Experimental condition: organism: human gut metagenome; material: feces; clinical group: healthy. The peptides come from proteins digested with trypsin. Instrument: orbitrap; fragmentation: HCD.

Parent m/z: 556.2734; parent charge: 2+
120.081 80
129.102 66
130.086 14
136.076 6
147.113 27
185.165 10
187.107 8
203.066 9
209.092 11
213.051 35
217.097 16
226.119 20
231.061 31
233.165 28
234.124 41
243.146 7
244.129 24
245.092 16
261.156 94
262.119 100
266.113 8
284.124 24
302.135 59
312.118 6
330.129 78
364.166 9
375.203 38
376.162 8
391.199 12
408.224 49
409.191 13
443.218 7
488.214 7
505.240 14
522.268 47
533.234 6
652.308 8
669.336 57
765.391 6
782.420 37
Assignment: (fo)-SDVLFNFNK
Probability: 85%
Elemental formula: C51H74N12O16
Mass error: -2.1 ppm
Share of listed intensity explained: 85%
Residues the ladder does not order: S1-D2
Fragment matches:
120.081 80 imm. F
129.102 66 y1-H2O
130.086 14 y1-NH3
136.076 6 unassigned
147.113 27 y1
185.165 10 unassigned
187.107 8 unassigned
203.066 9 a2
209.092 11 unassigned
213.051 35 b2-H2O
217.097 16 unassigned
226.119 20 unassigned
231.061 31 b2
233.165 28 unassigned
234.124 41 int FN-CO
243.146 7 y2-H2O
244.129 24 y2-NH3
245.092 16 unassigned
261.156 94 y2
262.119 100 int FN
266.113 8 unassigned
284.124 24 unassigned
302.135 59 a3
312.118 6 b3-H2O
330.129 78 b3
364.166 9 unassigned
375.203 38 int LFN
376.162 8 int NFN
391.199 12 y3-NH3
408.224 49 y3
409.191 13 int FNF
443.218 7 b4
488.214 7 unassigned
505.240 14 y4-NH3
522.268 47 y4
533.234 6 unassigned
652.308 8 y5-NH3
669.336 57 y5
765.391 6 y6-NH3
782.420 37 y6